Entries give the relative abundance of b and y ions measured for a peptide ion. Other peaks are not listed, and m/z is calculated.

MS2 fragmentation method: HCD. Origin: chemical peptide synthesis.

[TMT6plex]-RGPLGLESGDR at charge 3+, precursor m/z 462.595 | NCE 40
175.119, 100 y1
193.639, 13 b1++
217.603, 1 y4++
222.150, 7 b2++
270.676, 5 b3++
290.146, 3 y2
327.218, 5 b4++
347.167, 10 y3
355.729, 21 b5++
386.271, 5 b1
412.271, 13 b6++
434.199, 45 y4
443.293, 2 b2
476.793, 25 b7++
520.309, 8 b8++
540.346, 2 b3
548.819, 6 b9++
563.242, 33 y5
606.333, 17 b10++
653.430, 2 b4
676.326, 11 y6
710.451, 13 b5
733.348, 33 y7
823.535, 4 b6
846.432, 7 y8
943.484, 5 y9
952.578, 2 b7
1000.506, 8 y10

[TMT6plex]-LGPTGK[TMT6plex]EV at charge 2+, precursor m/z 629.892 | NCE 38
343.254, 81 b1
400.276, 43 b2
458.769, 2 y7++
497.328, 2 b3
506.831, 18 b6++
571.353, 34 b7++
598.376, 11 b4
604.387, 8 y3
655.398, 5 b5
661.408, 23 y4
762.456, 11 y5
859.509, 38 y6
916.530, 100 y7

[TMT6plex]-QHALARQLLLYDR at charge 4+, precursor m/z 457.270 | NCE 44
175.119, 95 y1
248.147, 38 b2++
283.666, 23 b3++
290.146, 12 y2
302.854, 5 b6+++
345.540, 2 b7+++
358.229, 100 b1
375.727, 6 b5++
453.209, 26 y3
453.777, 30 b6++
495.288, 36 b2
517.806, 12 b7++
551.321, 2 b12+++
566.293, 30 y4
574.349, 7 b8++
630.875, 4 y10++
666.393, 3 y11++
679.377, 14 y5
750.446, 6 b5
792.461, 8 y6
920.520, 5 y7